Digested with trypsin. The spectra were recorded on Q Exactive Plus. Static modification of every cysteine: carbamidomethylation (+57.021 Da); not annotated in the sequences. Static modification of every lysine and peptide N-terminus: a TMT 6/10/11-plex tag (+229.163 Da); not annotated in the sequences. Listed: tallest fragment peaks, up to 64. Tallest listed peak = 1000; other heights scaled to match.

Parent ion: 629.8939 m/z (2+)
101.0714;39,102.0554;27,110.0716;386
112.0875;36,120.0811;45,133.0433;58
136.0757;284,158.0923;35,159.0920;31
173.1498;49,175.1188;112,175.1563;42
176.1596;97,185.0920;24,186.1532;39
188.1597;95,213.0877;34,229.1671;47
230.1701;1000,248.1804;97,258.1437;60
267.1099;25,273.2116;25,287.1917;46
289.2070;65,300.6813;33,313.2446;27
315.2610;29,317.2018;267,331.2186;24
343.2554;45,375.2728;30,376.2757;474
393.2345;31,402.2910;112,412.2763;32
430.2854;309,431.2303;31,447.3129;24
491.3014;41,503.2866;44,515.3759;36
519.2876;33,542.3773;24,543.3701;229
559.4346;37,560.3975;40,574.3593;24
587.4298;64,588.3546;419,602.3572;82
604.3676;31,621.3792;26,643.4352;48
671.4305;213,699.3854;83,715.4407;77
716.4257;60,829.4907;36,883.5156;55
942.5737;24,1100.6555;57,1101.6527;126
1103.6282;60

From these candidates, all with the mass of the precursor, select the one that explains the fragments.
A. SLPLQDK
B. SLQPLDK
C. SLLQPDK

Which one? C, SLLQPDK. How many b and y ions does each candidate match? 7 for A, 7 for B and 10 for C.

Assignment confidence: secure
Labelled peaks:
Q immonium: 101.0714
intact tag: 230.1701
a(1): 289.2070
b(1): 317.2018
y(1): 376.2757
a(2): 402.2910
b(2)-H2O: 412.2763
b(2): 430.2854
y(2): 491.3014
a(3): 515.3759
b(3): 543.3701
y(3): 588.3546
precursor-NH3++: 621.3792
a(4): 643.4352
b(4): 671.4305
y(4)-NH3: 699.3854
y(5): 829.4907
b(6): 883.5156
y(6): 942.5737